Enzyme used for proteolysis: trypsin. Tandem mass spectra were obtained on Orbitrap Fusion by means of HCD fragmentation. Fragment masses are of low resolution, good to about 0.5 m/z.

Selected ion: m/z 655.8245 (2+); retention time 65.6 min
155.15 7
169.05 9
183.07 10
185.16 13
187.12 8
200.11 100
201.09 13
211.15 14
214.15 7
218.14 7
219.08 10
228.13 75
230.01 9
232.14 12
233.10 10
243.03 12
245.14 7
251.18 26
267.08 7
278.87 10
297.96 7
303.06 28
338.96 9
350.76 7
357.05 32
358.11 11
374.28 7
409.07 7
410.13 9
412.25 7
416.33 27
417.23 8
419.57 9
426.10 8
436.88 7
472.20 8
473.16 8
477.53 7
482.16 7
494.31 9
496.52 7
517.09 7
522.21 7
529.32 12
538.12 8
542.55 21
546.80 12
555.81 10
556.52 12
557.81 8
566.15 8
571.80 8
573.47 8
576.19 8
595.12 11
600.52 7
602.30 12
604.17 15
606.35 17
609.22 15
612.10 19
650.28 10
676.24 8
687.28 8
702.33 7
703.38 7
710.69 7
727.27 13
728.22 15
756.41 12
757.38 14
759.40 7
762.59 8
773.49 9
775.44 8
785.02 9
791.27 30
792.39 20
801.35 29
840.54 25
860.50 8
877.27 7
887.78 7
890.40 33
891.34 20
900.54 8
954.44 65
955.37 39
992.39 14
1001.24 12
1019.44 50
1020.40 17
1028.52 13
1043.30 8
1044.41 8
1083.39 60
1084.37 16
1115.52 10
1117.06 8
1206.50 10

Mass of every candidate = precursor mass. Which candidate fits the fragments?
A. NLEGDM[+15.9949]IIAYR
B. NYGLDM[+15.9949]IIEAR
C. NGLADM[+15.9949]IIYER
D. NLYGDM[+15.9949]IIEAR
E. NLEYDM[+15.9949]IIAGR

The answer is E. Matched b and y ions per candidate: 10 for A, 3 for B, 2 for C, 5 for D and 13 for E.

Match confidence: secure
Explained peaks:
232.14	y2+
303.06	y3+
529.32	y5+
676.24	y6+
791.27	y7+
954.44	y8+
1083.39	y9+
228.13	b2+
357.05	b3+
877.27	b7-H2O+
200.11	a2+
358.11	b3+ M+1
955.37	y8+ M+1
1084.37	y9+ M+1